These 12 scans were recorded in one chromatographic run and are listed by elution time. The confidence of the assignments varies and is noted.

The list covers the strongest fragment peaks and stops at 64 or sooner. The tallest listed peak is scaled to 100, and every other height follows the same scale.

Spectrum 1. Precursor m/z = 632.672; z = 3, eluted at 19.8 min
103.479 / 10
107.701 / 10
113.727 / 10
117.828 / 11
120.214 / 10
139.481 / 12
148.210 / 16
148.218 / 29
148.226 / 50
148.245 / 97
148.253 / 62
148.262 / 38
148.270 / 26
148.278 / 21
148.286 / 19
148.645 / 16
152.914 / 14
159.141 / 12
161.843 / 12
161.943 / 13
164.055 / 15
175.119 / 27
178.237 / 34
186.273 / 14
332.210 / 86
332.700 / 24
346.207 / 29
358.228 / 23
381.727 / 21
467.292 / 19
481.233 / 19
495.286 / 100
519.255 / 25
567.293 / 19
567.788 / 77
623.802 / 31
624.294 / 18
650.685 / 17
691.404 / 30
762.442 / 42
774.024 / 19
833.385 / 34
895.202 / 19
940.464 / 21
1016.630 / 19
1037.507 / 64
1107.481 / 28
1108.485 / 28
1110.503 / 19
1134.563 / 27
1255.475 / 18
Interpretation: [+229.1629]-QHPVAPPAQSHN[+0.9840]QVR
How sure: weak
Also possible: [+229.1629]-QHPVAPPAQ[+0.9840]SHNQVR (very weak); [+229.1629]-QHPVAPPAQSHNQ[+0.9840]VR (very weak)
Fragment annotation under the best match: 175.119 = y1, 940.464 = y8, 1037.507 = y9, 519.255 = y9 2+, 1134.563 = y10, 567.788 = y10 2+, 358.228 = b1, 495.286 = b2, 691.404 = b4, 346.207 = b4 2+, 762.442 = b5, 381.727 = b5 2+, 467.292 = a2

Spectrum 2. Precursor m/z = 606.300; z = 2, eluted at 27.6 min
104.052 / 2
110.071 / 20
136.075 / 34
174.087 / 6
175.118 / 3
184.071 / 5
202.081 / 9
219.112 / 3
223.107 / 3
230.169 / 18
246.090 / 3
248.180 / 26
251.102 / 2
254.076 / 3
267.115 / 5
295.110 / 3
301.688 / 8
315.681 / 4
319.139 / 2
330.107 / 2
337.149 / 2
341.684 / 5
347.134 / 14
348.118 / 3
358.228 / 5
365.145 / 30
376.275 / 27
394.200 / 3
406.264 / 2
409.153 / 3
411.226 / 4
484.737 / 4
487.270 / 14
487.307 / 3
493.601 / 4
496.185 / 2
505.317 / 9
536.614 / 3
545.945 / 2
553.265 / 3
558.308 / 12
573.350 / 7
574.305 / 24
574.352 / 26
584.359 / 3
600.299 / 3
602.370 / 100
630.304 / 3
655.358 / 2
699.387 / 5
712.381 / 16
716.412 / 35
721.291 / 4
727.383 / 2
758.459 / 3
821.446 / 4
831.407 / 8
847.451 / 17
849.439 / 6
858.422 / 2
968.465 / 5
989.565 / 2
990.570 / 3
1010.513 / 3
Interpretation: NSYMNPEK[+229.1629]
How sure: very strong
Also possible: none
Chemical formula: C49[13C]4H83N12[15N]O17S
Fragment annotation: 376.275 = y1, 505.317 = y2, 602.370 = y3, 716.412 = y4, 847.451 = y5, 1010.513 = y6, 202.081 = b2, 365.145 = b3, 496.185 = b4, 487.307 = y2-H2O, 584.359 = y3-H2O, 699.387 = y4-NH3, 184.071 = b2-H2O, 347.134 = b3-H2O, 348.118 = b3-NH3, 174.087 = a2, 337.149 = a3, 223.107 = internal SY-CO, 246.090 = internal MN, 251.102 = internal SY, 267.115 = internal YM-CO, 295.110 = internal YM, 409.153 = internal YMN, 104.052 = immonium M, 136.075 = immonium Y, 230.169 = cleaved tag

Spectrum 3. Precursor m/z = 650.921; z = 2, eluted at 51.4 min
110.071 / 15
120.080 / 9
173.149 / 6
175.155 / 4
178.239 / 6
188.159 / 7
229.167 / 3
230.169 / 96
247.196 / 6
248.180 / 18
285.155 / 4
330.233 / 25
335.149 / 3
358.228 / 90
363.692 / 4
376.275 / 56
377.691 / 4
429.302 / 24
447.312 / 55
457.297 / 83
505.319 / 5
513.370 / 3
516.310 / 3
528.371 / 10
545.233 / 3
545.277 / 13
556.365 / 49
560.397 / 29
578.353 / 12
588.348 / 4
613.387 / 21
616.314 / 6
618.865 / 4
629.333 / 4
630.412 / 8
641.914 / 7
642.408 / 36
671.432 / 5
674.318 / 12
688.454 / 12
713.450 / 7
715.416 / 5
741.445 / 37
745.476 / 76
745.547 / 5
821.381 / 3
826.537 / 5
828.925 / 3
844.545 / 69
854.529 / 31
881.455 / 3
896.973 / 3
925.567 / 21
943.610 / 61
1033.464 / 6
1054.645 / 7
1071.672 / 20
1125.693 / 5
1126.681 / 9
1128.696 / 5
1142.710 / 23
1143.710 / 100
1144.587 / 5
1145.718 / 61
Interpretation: [+229.1629]-QVVGQLAK[+229.1629]
How sure: very strong
Also possible: none
Chemical formula: C53[13C]8H107N13[15N]2O15 | Termini: one end was not made by the enzyme
Fragment annotation: 376.275 = y1, 447.312 = y2, 560.397 = y3, 688.454 = y4, 745.476 = y5, 844.545 = y6, 943.610 = y7, 358.228 = b1, 457.297 = b2, 556.365 = b3, 613.387 = b4, 741.445 = b5, 854.529 = b6, 925.567 = b7, 671.432 = y4-NH3, 330.233 = a1, 429.302 = a2, 528.371 = a3, 713.450 = a5, 826.537 = a6, 641.914 = parent-H2O 2+, 642.408 = parent-NH3 2+, 285.155 = internal VGQ, 230.169 = cleaved tag

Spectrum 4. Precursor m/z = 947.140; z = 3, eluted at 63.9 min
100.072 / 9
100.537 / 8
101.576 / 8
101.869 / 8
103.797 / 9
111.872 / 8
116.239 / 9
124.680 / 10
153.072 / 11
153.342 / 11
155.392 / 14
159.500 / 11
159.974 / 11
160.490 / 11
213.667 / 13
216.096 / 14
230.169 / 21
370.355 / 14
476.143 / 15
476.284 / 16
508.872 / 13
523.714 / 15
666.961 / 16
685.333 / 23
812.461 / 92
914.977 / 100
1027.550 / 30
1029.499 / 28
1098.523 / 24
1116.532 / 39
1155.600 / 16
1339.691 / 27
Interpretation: [+229.1629]-DQPDGSSLSPAQSPSQSQPPAASTLR as its M+1 isotope
How sure: strong
Also possible: none
Chemical formula: C115[13C]4H193N34[15N]O45
Fragment annotation: 476.284 = y4, 812.461 = y8, 1027.550 = y10, 1155.600 = y11, 1339.691 = y13, 685.333 = b4, 1029.499 = b8, 1116.532 = b9, 1098.523 = b9-H2O, 216.096 = internal QS, 230.169 = cleaved tag

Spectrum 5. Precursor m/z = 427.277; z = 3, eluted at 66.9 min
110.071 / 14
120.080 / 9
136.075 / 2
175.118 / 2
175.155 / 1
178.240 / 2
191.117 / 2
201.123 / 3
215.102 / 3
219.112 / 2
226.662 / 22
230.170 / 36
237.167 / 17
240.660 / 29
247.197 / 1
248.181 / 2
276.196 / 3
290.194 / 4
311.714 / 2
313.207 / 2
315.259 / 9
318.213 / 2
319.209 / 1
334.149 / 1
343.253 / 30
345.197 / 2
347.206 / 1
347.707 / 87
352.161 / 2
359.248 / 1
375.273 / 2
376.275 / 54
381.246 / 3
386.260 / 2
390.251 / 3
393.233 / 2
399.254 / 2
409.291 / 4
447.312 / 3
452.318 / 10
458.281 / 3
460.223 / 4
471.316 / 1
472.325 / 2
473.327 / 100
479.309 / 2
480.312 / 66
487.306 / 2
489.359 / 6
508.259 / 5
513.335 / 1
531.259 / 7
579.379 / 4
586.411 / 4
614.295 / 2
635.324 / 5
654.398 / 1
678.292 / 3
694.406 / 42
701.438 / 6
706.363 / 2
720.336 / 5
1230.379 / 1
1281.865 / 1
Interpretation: [+229.1629]-LHVDIPK[+229.1629]
How sure: very strong
Also possible: none
Chemical formula: C54[13C]8H104N12[15N]2O14 | Termini: one end was not made by the enzyme
Fragment annotation: 376.275 = y1, 473.327 = y2, 237.167 = y2 2+, 586.411 = y3, 701.438 = y4, 343.253 = b1, 480.312 = b2, 240.660 = b2 2+, 579.379 = b3, 290.194 = b3 2+, 694.406 = b4, 347.707 = b4 2+, 359.248 = y1-NH3, 315.259 = a1, 452.318 = a2, 215.102 = internal VD, 352.161 = internal HVD, 110.071 = immonium H, 230.170 = cleaved tag

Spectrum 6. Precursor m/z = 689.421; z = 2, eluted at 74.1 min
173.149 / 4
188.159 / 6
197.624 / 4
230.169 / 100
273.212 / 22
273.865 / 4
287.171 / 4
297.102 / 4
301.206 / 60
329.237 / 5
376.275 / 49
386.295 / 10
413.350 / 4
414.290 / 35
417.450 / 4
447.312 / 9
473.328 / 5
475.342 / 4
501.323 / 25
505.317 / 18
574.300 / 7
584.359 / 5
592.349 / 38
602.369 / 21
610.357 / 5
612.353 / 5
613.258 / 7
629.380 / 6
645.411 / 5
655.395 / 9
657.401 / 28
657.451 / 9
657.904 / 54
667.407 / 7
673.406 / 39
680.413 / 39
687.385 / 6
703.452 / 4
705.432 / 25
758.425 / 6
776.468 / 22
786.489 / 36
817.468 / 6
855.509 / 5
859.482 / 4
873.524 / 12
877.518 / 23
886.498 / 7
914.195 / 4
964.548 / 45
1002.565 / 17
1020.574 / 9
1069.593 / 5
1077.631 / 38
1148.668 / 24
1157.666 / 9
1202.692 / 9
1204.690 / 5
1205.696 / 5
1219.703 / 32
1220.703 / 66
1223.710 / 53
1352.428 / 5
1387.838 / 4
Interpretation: [+229.1629]-ALSTALSEK[+229.1629]
How sure: very strong
Also possible: none
Chemical formula: C55[13C]8H110N12[15N]2O19 | Termini: one end was not made by the enzyme
Fragment annotation: 376.275 = y1, 505.317 = y2, 592.349 = y3, 705.432 = y4, 776.468 = y5, 877.518 = y6, 964.548 = y7, 1077.631 = y8, 301.206 = b1, 414.290 = b2, 501.323 = b3, 602.369 = b4, 673.406 = b5, 786.489 = b6, 873.524 = b7, 1002.565 = b8, 584.359 = b4-H2O, 655.395 = b5-H2O, 855.509 = b7-H2O, 273.212 = a1, 386.295 = a2, 473.328 = a3, 645.411 = a5, 680.413 = parent-H2O 2+, 230.169 = cleaved tag

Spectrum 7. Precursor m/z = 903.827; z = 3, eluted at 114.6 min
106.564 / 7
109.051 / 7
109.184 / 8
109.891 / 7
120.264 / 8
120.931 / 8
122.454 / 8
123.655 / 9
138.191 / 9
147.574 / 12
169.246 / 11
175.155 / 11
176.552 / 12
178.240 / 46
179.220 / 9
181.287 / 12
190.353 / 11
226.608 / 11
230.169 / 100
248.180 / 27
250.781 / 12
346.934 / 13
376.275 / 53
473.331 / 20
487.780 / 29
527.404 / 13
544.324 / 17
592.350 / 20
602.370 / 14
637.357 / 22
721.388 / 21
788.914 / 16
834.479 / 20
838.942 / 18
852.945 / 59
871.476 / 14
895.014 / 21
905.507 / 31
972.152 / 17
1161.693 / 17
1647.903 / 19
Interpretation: [+229.1629]-EK[+229.1629]EELWTSNEVALETDK[+229.1629] as its M+1 isotope
How sure: very strong
Also possible: none
Chemical formula: C111[13C]12H197N24[15N]3O40
Fragment annotation: 376.275 = y1, 592.350 = y3, 721.388 = y4, 834.479 = y5, 905.507 = y6, 487.780 = b4 2+, 544.324 = b5 2+, 637.357 = b6 2+, 852.945 = b10 2+, 230.169 = cleaved tag

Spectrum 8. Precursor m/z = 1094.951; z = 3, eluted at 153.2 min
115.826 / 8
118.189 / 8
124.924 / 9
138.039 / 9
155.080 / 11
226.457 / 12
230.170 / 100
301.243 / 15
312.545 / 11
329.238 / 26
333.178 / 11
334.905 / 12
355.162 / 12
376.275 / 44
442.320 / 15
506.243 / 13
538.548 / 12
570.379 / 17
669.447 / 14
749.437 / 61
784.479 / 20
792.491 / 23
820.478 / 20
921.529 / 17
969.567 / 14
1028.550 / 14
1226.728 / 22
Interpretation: [+229.1629]-VLQVDESIIK[+229.1629]PEQEFFTAPFEK[+229.1629] as its M+1 isotope
How sure: very strong
Also possible: none
Chemical formula: C145[13C]12H244N29[15N]3O43
Fragment annotation: 376.275 = y1, 749.437 = y4, 820.478 = y5, 921.529 = y6, 1028.550 = y13 2+, 329.238 = b1, 442.320 = b2, 570.379 = b3, 669.447 = b4, 784.479 = b5, 792.491 = b10 2+, 969.567 = b13 2+, 301.243 = a1, 355.162 = internal PEQ, 230.170 = cleaved tag

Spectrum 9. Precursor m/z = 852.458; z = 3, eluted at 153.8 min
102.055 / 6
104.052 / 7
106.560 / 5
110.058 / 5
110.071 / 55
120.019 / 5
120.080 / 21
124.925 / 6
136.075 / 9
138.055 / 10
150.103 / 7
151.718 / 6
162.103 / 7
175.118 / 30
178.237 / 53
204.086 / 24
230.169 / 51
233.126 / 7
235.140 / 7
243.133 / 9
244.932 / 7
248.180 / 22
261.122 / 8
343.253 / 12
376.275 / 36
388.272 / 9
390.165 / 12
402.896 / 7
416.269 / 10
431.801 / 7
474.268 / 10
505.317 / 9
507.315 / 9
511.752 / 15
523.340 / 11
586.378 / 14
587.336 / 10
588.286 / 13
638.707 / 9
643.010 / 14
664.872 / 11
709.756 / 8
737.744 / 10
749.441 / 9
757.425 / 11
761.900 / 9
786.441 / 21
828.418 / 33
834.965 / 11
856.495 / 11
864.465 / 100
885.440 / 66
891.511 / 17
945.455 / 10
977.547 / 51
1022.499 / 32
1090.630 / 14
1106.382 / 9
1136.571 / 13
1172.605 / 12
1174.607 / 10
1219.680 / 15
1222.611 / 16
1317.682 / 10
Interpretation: [+229.1629]-SVLGYDLLELSLHGPQEALDR as its M+1 isotope
How sure: strong
Also possible: none
Chemical formula: C111[13C]4H185N28[15N]O36
Fragment annotation: 175.118 = y1, 474.268 = y4, 828.418 = y7, 885.440 = y8, 1022.499 = y9, 511.752 = y9 2+, 1222.611 = y11, 416.269 = b2, 586.378 = b4, 749.441 = b5, 864.465 = b6, 977.547 = b7, 1090.630 = b8, 1219.680 = b9, 1317.682 = y12-H2O, 388.272 = a2, 243.133 = internal LE, 102.055 = immonium E, 110.071 = immonium H, 136.075 = immonium Y, 230.169 = cleaved tag

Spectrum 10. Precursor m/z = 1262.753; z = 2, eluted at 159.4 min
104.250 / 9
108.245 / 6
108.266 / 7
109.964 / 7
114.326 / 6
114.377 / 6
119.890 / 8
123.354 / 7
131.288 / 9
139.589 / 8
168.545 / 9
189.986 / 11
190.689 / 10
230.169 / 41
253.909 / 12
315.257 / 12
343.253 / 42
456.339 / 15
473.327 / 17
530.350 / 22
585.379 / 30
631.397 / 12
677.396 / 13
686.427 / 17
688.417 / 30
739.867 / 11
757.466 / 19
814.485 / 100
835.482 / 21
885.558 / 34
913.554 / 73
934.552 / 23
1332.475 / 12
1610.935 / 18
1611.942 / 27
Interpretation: [+229.1629]-LLETAGVPPGVVNIVFGTGPK[+229.1629] as its M+1 isotope
How sure: very strong
Also possible: none
Chemical formula: C112[13C]8H197N25[15N]2O31
Fragment annotation: 473.327 = y2, 530.350 = y3, 631.397 = y4, 688.417 = y5, 835.482 = y6, 934.552 = y7, 1610.935 = y14, 343.253 = b1, 456.339 = b2, 585.379 = b3, 686.427 = b4, 757.466 = b5, 814.485 = b6, 913.554 = b7, 315.257 = a1, 885.558 = a7, 230.169 = cleaved tag, 1611.942 = y14 iso1

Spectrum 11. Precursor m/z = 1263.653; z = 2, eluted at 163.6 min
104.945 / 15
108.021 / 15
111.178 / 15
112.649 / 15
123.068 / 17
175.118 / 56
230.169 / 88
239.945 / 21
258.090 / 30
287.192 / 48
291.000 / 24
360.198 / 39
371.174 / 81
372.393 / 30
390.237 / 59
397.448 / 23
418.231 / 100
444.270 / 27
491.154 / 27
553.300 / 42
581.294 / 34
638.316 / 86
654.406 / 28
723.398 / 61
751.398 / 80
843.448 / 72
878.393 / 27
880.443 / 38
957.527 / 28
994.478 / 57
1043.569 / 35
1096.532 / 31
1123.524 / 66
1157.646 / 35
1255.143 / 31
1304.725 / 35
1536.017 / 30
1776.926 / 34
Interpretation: [+229.1629]-GMYGIENEVFLSLPC[+57.0215]ILNAR as its M+1 isotope
How sure: moderate
Also possible: none
Fragment annotation: 175.118 = y1, 360.198 = y3, 843.448 = y7, 1043.569 = y9, 287.192 = b1, 418.231 = b2, 581.294 = b3, 638.316 = b4, 751.398 = b5, 880.443 = b6, 994.478 = b7, 1123.524 = b8, 390.237 = a2, 553.300 = a3, 258.090 = internal PC[+57.0215], 371.174 = internal LPC[+57.0215], 230.169 = cleaved tag

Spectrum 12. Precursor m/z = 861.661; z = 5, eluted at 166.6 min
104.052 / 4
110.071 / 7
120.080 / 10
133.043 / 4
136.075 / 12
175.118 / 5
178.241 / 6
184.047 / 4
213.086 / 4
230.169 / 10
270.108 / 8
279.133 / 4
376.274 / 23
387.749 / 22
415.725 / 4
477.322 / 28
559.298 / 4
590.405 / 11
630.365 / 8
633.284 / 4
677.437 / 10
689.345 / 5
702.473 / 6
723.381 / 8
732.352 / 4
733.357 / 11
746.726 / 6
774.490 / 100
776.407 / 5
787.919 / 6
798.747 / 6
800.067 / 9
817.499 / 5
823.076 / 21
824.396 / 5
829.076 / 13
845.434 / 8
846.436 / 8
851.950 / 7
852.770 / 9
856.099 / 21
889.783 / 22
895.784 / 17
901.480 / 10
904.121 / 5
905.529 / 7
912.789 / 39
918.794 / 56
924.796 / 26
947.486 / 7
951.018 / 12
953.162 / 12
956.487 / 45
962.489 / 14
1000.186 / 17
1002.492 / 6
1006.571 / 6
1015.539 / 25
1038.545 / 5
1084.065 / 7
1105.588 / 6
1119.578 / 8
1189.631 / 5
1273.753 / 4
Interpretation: [+229.1629]-TLADAEGDVFRGLQVVEHAC[+57.0215]SVTSLLLGETMPSITK[+229.1629] as its M+1 isotope
How sure: very strong
Also possible: none
Chemical formula: C182[13C]8H314N46[15N]2O60S2
Fragment annotation: 376.274 = y1, 477.322 = y2, 590.405 = y3, 677.437 = y4, 774.490 = y5, 387.749 = y5 2+, 905.529 = y6, 1006.571 = y7, 630.365 = b4, 1002.492 = b8, 787.919 = b13 2+, 851.950 = b14 2+, 901.480 = b15 2+, 951.018 = b16 2+, 1015.539 = b17 2+, 1084.065 = b18 2+, 1119.578 = b19 2+, 746.726 = b19 3+, 800.067 = b20 3+, 829.076 = b21 3+, 895.784 = b23 3+, 924.796 = b24 3+, 962.489 = b25 3+, 1000.186 = b26 3+, 104.052 = immonium M, 110.071 = immonium H, 120.080 = immonium F, 133.043 = immonium C(cam), 230.169 = cleaved tag

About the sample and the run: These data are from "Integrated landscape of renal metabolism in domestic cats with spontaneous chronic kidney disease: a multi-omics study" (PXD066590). Source species: Felis catus. Recorded for this sample: material: kidney cortex. The sample was digested using trypsin. The instrument in this experiment was Orbitrap Fusion Lumos.